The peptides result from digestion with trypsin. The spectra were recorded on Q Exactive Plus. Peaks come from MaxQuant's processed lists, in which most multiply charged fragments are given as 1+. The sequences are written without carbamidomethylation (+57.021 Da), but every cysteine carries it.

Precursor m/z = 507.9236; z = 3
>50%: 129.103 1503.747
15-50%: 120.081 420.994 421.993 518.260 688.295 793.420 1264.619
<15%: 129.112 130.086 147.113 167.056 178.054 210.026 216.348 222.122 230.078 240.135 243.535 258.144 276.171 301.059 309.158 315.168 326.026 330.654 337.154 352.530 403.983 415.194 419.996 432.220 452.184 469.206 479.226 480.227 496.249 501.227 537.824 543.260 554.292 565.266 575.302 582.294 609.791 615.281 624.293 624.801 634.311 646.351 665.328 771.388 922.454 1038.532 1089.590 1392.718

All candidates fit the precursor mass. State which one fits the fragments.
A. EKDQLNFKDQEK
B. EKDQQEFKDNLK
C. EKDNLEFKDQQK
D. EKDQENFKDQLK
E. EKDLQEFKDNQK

Candidate C. Matched ions (b and y): 6 for A, 6 for B, 10 for C, 6 for D and 6 for E.

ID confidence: confident, 99%
Interpreted peaks:
| m/z | ion |
|---|---|
| 120.081 | imm. F |
| 129.103 | y1-H2O |
| 130.086 | y1-NH3 |
| 147.113 | y1 |
| 240.135 | b2-H2O |
| 258.144 | b2 |
| 315.168 | y5-NH3^2 |
| 469.206 | b4-H2O |
| 501.227 | y4-NH3 |
| 518.260 | y4 |
| 575.302 | y9^2 |
| 582.294 | b5-H2O |
| 624.293 | b10^2 |
| 646.351 | y5 |
| 793.420 | y6 |
| 922.454 | y7 |
| 1264.619 | y10 |
| 1392.718 | y11 |